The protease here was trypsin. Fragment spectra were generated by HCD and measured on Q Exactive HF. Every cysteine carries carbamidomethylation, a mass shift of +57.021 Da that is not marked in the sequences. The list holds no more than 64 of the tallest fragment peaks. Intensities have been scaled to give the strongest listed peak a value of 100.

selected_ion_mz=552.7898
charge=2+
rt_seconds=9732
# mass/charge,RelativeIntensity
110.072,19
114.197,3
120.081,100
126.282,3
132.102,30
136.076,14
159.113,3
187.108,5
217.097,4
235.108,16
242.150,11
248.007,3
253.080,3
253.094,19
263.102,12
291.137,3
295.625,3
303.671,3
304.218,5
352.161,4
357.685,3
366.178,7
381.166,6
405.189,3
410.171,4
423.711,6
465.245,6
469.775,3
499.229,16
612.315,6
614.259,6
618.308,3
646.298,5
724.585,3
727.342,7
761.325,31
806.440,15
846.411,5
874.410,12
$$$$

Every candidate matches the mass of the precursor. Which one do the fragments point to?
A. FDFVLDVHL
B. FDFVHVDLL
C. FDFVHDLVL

Option C: FDFVHDLVL.

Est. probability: 0.98
Interpreted peaks:
m/z 110.072: immonium H
m/z 120.081: immonium F
m/z 132.102: y1
m/z 235.108: a2
m/z 253.094: int HD
m/z 263.102: b2
m/z 352.161: int VHD
m/z 366.178: int HDL
m/z 381.166: b6++
m/z 410.171: b3
m/z 465.245: int VHDL
m/z 499.229: int DFVH
m/z 646.298: b5
m/z 761.325: b6
m/z 846.411: a7
m/z 874.410: b7